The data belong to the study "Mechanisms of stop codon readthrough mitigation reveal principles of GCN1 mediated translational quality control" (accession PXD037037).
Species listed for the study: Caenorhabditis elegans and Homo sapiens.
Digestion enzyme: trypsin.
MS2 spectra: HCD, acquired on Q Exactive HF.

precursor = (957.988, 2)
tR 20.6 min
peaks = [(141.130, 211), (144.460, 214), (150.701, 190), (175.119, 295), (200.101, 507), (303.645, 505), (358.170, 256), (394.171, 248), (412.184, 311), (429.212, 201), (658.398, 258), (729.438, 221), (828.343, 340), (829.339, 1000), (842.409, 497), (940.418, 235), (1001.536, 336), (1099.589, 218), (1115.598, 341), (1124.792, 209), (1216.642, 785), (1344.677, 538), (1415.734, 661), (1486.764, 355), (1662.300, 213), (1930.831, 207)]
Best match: SAAQAAAQTNSNAAGK(cam)QLR
Conf.: likely, 70%
Other possibilities: something else (long shot, 30%)
Fragment annotation: 175.119 [y_1] | 200.101 [int. AQ] | 358.170 [b_4] | 412.184 [b_5-17] | 429.212 [b_5] | 658.398 [y_5] | 729.438 [y_6] | 1001.536 [y_9] | 1115.598 [y_10] | 1216.642 [y_11] | 1344.677 [y_12] | 1415.734 [y_13] | 1486.764 [y_14]